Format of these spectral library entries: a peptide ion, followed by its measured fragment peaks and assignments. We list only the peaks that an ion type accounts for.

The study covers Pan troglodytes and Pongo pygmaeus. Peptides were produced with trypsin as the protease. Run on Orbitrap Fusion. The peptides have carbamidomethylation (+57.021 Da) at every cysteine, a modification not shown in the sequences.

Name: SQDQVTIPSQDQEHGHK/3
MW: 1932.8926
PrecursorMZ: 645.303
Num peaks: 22
130.085 12 y1-NH3+
199.071 19 b2-NH3+
216.097 87 b2+
331.125 24 b3+
341.191 12 y3+
343.161 22 int DQV
442.161 12 b4-NH3+
459.190 15 b4+
478.244 15 y4+
558.244 12 b5+
607.287 9 y5+
735.353 19 y6+
738.363 12 y13++
793.875 6 y14-NH3++
797.348 22 b14++
850.394 15 y7+
961.431 7 y8-NH3+
1048.463 5 y9-NH3+
1065.458 9 y9+
1144.520 31 y10-H2O+
1162.525 100 y10+
1275.612 12 y11+
Confidence: near certain, 99%

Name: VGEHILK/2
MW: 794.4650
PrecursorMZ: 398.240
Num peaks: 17
110.072 1 imm H
129.103 8 a2+
130.087 5 y1-NH3+
147.112 8 y1+
157.096 4 b2+
251.150 2 int HI
260.198 3 y2+
373.281 2 y3+
423.197 2 b4+
437.213 6 int GEHI
510.340 7 y4+
536.283 7 b5+
621.383 2 y5-H2O+
639.371 7 y5+
649.375 5 b6+
696.403 98 y6+
795.471 100 precursor+
Confidence: near certain, 99%

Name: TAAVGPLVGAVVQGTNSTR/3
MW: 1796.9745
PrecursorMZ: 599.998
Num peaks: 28
145.096 20 a2+
173.090 23 b2+
175.119 9 y1+
199.143 5 int VV
228.137 14 int VQ
244.131 47 b3+
327.204 9 int VVQ
343.203 7 b4+
384.222 9 int VVQG
400.222 6 b5+
477.240 12 y4+
610.357 20 b7+
635.313 99 y6+
691.425 7 b8-H2O+
709.416 9 b8+
745.358 24 y7-H2O+
748.443 12 b9-H2O+
763.367 100 y7+
766.456 32 b9+
819.487 9 b10-H2O+
837.479 7 b10+
844.416 9 y8-H2O+
862.431 61 y8+
936.555 17 b11+
1032.545 17 y10+
1071.565 8 y11-H2O+
1089.556 58 y11+
1188.631 20 y12+
Confidence: near certain, 99%

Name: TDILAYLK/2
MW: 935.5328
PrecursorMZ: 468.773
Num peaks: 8
189.087 20 a2+
217.082 53 b2+
260.201 21 y2+
423.266 20 y3+
494.306 64 y4+
607.379 100 y5+
720.466 79 y6+
835.494 58 y7+
Confidence: near certain, 99%

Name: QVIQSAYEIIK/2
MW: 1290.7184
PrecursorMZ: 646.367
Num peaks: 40
101.072 14 a1+
129.103 5 y1-H2O+
130.086 5 y1-NH3+
136.076 5 imm Y
147.114 21 y1+
200.139 81 a2+
210.124 23 b2-H2O+
211.107 4 b2-NH3+
228.134 48 b2+
235.108 2 int AY
242.149 10 int IQ
260.196 17 y2+
293.115 6 int YE
323.208 5 b3-H2O+
324.191 9 b3-NH3+
329.184 2 int IQS
341.218 9 b3+
373.280 14 y3+
400.219 2 int IQSA
451.181 13 int SAYE
451.266 3 b4-H2O+
452.249 3 b4-NH3+
484.311 2 y4-H2O+
502.325 10 y4+
538.302 2 b5-H2O+
539.287 2 b5-NH3+
609.333 5 b6-H2O+
665.392 15 y5+
736.419 14 y6+
823.455 100 y7+
901.433 21 b8-H2O+
919.466 4 b8+
933.495 3 y8-H2O+
934.479 25 y8-NH3+
951.513 58 y8+
1014.517 14 b9-H2O+
1046.577 2 y9-H2O+
1064.608 66 y9+
1127.611 3 b10-H2O+
1163.652 3 y10+
Confidence: near certain, 99%